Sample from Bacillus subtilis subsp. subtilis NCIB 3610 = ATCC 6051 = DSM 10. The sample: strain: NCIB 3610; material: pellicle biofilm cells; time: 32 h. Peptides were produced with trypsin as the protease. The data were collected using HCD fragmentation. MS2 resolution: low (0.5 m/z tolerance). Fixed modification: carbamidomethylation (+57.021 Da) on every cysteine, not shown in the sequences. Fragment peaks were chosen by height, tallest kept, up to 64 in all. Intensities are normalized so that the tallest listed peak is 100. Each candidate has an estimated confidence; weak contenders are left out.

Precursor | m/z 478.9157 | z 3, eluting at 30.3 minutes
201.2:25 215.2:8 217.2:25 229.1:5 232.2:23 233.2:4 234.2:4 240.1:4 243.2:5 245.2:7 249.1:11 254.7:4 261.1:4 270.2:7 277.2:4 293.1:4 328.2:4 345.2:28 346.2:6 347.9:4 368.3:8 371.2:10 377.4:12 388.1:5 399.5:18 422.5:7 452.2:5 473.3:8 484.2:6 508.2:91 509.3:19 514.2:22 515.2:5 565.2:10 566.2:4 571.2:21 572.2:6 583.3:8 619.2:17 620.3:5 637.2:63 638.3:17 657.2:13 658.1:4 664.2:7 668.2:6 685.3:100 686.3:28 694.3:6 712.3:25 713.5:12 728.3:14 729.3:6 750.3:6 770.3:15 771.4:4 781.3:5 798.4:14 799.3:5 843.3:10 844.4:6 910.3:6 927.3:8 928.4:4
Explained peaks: 232.2 is y2, 345.2 is y3, 508.2 is y4, 637.2 is y5, 750.3 is y6, 583.3 is y10++, 270.2 is b2, 514.2 is b4, 571.2 is b5, 685.3 is b6, 798.4 is b7, 927.3 is b8, 328.2 is y3-NH3, 619.2 is y5-H2O, 668.2 is b6-NH3, 781.3 is b7-NH3, 910.3 is b8-NH3, 371.2 is a3, 509.3 is y4 isotope, 515.2 is b4 isotope, 572.2 is b5 isotope, 638.3 is y5 isotope, 686.3 is b6 isotope, 799.3 is b7 isotope, 928.4 is b8 isotope
Proposed peptide: RLEDGNIEYIGR
Confidence: 99%
Modified residues: none
Mass error: -0.7 ppm
Bond coverage: 8 of 11
Precursor neutral mass: 1433.725 Da
Residues the ladder does not order: R1-L2, E3-D4, G11-R12